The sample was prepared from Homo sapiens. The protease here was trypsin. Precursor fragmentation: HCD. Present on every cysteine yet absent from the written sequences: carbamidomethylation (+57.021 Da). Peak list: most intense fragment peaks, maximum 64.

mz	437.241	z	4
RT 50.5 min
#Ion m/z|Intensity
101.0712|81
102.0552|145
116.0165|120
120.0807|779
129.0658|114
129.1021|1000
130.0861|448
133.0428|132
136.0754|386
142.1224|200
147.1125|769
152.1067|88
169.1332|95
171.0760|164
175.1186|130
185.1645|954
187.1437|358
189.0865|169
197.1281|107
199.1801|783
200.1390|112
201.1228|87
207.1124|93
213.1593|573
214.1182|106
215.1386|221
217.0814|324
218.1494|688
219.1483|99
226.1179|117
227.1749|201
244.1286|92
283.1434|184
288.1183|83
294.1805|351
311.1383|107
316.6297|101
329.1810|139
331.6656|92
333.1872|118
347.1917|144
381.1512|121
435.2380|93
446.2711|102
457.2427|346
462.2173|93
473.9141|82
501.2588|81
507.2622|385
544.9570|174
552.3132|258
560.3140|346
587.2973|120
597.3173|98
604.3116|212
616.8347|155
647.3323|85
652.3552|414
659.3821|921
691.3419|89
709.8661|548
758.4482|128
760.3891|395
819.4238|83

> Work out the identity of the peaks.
[(147.1125, "y1"), (218.1494, "y2"), (347.1917, "y3"), (462.2173, "y4"), (819.4238, "y7"), (552.3132, "y9++"), (616.8347, "y10++"), (652.3552, "y11++"), (435.2380, "y11+++"), (709.8661, "y12++"), (760.3891, "y13++"), (507.2622, "y13+++"), (544.9570, "y14+++"), (227.1749, "b2"), (129.1021, "y1-H2O"), (130.0861, "y1-NH3"), (200.1390, "y2-H2O"), (201.1228, "y2-NH3"), (329.1810, "y3-H2O"), (199.1801, "a2"), (187.1437, "int LT-CO"), (189.0865, "int TD-CO"), (197.1281, "int LT-H2O"), (215.1386, "int LT"), (217.0814, "int TD"), (288.1183, "int TDA"), (102.0552, "imm(E)"), (120.0807, "imm(F)")]

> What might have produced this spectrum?
LLTDAEKRPFIDEAK
Confidence in the match: near certain, 99%
Likely co-fragmented peptide: IVVNLTGR/2 at m/z 436.27, with y1 175.1186, b2 213.1593, y3 333.1872, y4 446.2711, y5 560.3140, y6 659.3821, y7 758.4482